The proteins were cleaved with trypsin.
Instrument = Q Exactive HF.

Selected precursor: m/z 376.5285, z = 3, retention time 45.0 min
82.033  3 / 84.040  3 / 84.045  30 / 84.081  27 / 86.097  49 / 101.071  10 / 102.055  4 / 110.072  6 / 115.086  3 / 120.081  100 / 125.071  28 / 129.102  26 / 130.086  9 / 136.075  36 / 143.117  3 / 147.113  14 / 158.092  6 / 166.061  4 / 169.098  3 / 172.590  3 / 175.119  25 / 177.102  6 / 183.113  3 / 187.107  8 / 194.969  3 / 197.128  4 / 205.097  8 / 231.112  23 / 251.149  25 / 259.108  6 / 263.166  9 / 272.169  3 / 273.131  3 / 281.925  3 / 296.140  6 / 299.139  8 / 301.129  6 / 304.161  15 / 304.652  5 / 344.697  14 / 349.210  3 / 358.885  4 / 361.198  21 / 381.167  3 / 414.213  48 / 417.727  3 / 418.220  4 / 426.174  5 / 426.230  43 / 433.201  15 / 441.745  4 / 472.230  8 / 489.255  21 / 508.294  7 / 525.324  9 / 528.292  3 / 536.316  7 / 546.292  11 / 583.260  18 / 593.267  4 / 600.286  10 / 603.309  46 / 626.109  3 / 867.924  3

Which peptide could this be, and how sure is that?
{"IHYPQQWR": 0.95}

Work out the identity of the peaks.
Imm-Q-NH3	84.045
Imm-L/I	86.097
Imm-Q	101.071
Imm-H	110.072
Imm-Y	136.075
y1-NH3	158.092
y2-NH3^2+	172.590
y1	175.119
b2	251.149
y2	361.198
b3	414.213
y3-NH3	472.230
y3	489.255
y4-NH3	600.286

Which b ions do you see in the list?
b2 and b3.